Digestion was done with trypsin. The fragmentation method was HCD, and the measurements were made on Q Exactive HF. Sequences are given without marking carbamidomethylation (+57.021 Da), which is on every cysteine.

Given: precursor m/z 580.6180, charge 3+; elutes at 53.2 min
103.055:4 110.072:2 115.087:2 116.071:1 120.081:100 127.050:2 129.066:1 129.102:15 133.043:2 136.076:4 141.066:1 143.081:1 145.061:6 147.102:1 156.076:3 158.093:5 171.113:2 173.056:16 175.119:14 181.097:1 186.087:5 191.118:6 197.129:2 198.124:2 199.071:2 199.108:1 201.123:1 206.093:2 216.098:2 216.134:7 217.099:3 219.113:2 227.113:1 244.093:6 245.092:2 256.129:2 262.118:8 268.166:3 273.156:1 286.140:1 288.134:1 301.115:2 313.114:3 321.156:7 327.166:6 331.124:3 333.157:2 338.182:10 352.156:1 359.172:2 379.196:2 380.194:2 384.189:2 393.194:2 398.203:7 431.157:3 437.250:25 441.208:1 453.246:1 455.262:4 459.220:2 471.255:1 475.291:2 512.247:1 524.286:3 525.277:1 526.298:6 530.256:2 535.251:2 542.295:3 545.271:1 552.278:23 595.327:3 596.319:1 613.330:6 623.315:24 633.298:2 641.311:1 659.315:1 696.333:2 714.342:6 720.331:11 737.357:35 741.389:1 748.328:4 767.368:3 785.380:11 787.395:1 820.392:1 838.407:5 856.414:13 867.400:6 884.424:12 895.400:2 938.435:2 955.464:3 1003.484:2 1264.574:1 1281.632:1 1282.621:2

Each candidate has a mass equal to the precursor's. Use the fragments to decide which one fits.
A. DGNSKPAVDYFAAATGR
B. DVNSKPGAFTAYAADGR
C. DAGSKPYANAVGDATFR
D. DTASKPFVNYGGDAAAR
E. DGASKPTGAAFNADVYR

E fits best.

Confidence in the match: 0.99
Ions assigned:
- y1, 175.119
- y2, 338.182
- y3, 437.250
- y4, 552.278
- y5, 623.315
- y6, 737.357
- y7, 884.424
- y8, 955.464
- y12, 1281.632
- y12^2+, 641.311
- b2, 173.056
- b3, 244.093
- b4, 331.124
- b5, 459.220
- b8, 714.342
- b9, 785.380
- b9^2+, 393.194
- b10, 856.414
- b11, 1003.484
- y1-17, 158.093
- y2-17, 321.156
- y4-17, 535.251
- y6-17, 720.331
- y7-17, 867.400
- y8-17, 938.435
- b4-18, 313.114
- b5-18, 441.208
- b8-18, 696.333
- b9-18, 767.368
- b9-18^2+, 384.189
- b10-18, 838.407
- a2, 145.061
- a3, 216.098
- int. AA-28, 115.087
- int. GA, 129.066
- int. AA, 143.081
- int. PT-28, 171.113
- int. PT-18, 181.097
- int. NA, 186.087
- int. AF-28, 191.118
- int. SK-18, 198.124
- int. PT, 199.108
- int. SK, 216.134
- int. AF, 219.113
- int. PTG, 256.129
- int. FN, 262.118
- int. ADV, 286.140
- int. NAD, 301.115
- int. PTGA, 327.166
- int. AFN, 333.157
- int. PTGAA, 398.203
- int. PTGAAF, 545.271
- Imm-F, 120.081
- Imm-Y, 136.076